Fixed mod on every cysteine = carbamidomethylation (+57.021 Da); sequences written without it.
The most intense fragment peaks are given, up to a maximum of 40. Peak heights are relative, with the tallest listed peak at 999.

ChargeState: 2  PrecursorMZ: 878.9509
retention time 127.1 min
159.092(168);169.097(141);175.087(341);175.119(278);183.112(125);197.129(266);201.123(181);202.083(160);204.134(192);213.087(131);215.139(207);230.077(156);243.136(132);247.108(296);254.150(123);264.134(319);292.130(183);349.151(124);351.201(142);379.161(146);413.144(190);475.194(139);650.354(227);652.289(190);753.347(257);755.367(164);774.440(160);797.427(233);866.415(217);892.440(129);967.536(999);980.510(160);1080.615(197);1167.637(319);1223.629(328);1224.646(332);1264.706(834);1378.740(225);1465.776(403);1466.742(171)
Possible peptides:
* QYSNPSIGLFGYLAAR (98%)
Elemental formula: C81H121N21O23
Calculated mass: 1755.8944 Da
Error: -4.1 ppm
Share of listed intensity explained: 51%
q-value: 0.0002
Source protein: Beta-lactamase (ampC, Q1LMH1)
Residues: 178-193
Taxon: Cupriavidus metallidurans
Precursor neutral mass: 1755.887 Da
Peak annotations:
159.092(168) n/a;169.097(141) n/a;175.087(341) n/a;175.119(278) y1;183.112(125) internal SI-H2O;197.129(266) n/a;201.123(181) internal SI;202.083(160) internal SN;204.134(192) n/a;213.087(131) n/a;215.139(207) n/a;230.077(156) n/a;243.136(132) n/a;247.108(296) n/a;254.150(123) n/a;264.134(319) a2;292.130(183) b2;349.151(124) n/a;351.201(142) n/a;379.161(146) b3;413.144(190) n/a;475.194(139) b4-H2O;650.354(227) y6;652.289(190) n/a;753.347(257) n/a;755.367(164) n/a;774.440(160) n/a;797.427(233) y7;866.415(217) n/a;892.440(129) n/a;967.536(999) y9;980.510(160) n/a;1080.615(197) y10;1167.637(319) y11;1223.629(328) n/a;1224.646(332) n/a;1264.706(834) y12;1378.740(225) y13;1465.776(403) y14;1466.742(171) n/a

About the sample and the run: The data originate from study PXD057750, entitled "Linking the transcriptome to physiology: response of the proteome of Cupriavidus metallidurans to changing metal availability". The sample derives from Cupriavidus metallidurans CH34. The sample: medium: Tris-buffered mineral salt medium with sodium gluconate. Digestion: trypsin. Mass spectrometer: Orbitrap Exploris 480. Fragmentation method: HCD.